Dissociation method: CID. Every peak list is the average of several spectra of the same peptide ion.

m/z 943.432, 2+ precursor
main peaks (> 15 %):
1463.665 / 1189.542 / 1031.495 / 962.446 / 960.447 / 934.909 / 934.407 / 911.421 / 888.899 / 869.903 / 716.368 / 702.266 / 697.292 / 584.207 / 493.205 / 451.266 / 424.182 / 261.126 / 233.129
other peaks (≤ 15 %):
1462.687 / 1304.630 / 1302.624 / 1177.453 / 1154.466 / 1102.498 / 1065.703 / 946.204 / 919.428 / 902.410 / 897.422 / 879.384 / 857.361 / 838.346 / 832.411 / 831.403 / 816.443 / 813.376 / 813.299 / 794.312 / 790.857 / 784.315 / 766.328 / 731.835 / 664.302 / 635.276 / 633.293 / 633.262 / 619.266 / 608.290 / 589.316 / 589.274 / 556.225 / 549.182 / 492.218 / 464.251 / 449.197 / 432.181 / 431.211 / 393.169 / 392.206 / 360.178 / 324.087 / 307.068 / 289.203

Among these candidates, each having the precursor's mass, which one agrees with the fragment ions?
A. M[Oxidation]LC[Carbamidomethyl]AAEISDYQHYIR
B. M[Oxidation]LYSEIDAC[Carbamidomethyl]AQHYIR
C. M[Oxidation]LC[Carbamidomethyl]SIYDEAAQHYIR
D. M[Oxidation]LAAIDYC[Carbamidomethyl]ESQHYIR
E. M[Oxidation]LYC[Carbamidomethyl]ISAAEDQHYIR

The answer is E. Count of matched b and y ions: 5 for A, 8 for B, 8 for C, 5 for D and 17 for E.

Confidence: near certain
Peak annotations: y(3) (451.266), y(5) (716.368), y(6) (831.403), y(7) (960.447), y(8) (1031.495), y(9) (1102.498), y(10) (1189.542), y(11) (1302.624), y(12) (1462.687), y(12)^2 (731.835), y(13)^2 (813.376), y(14)^2 (869.903), b(2) (261.126), b(3) (424.182), b(4) (584.207), b(5) (697.292), b(6) (784.315), b(5)-64 (633.293), b(6)-18 (766.328), b(13)-18^2 (790.857), a(2) (233.129), a(4) (556.225), parent-64^2 (911.421), parent-18^2 (934.407), parent-17^2 (934.909), int C[Carbamidomethyl]ISA (432.181), y(6) isotope (832.411)